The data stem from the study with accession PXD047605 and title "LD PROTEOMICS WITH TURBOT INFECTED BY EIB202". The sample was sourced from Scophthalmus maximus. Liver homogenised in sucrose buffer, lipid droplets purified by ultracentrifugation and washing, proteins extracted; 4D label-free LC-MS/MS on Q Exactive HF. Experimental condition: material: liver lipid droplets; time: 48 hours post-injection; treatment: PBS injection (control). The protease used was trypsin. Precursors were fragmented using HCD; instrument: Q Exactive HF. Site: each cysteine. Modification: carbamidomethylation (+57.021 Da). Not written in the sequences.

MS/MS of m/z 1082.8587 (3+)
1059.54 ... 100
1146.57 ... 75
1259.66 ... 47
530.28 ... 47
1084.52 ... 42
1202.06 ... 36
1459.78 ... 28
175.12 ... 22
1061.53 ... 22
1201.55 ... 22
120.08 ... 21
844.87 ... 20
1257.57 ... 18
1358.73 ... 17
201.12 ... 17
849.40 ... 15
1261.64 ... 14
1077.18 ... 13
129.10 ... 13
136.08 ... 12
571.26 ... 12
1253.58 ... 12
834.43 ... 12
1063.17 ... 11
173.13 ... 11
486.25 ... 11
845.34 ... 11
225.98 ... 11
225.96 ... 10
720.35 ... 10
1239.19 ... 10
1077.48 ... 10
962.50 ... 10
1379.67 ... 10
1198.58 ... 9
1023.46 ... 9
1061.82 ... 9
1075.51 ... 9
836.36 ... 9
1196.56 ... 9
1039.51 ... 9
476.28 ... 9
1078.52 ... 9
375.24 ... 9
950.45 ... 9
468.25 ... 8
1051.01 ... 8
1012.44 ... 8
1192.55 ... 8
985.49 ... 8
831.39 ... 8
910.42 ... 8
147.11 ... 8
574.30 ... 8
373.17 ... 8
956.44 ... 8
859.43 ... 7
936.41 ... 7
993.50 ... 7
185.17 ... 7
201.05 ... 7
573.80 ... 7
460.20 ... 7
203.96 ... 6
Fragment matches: 175.12 is y1 +R, 375.24 is y3 +SL, 476.28 is y4 +T, 834.43 is y7 +EQT, 962.50 is y8 +Q, 1059.54 is y9 +P, 530.28 is y9 2+, 1146.57 is y10 +S, 573.80 is y10 2+, 1259.66 is y11 +L, 1358.73 is y12 +V, 1459.78 is y13 +T, 373.17 is b4, 486.25 is b5 +L, 720.35 is b7 +SF, 849.40 is b8 +E, 950.45 is b9 +T, 1198.58 is b11 +TF, 468.25 is b5-H2O, 831.39 is b8-H2O, 201.12 is a2, 1061.53 is prec-CH4SO 3+, 1077.18 is prec-NH3 3+, 460.20 is internal EQTT, 120.08 is immonium F, 574.30 is y10 2+ isotope
Putative peptide: LDSGLSFETTFDNNM(ox)VTVLSPQEQTTSLR - 99%
Modifications: oxidation on M15; Intensity explained: 55%; Cleavages seen: 16 of 28; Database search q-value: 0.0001; Precursor neutral mass: 3245.554 Da; Order not shown by the fragments: L1-G4, S6-F7, T10-F11, D12-V16, E23-T25, S27-L28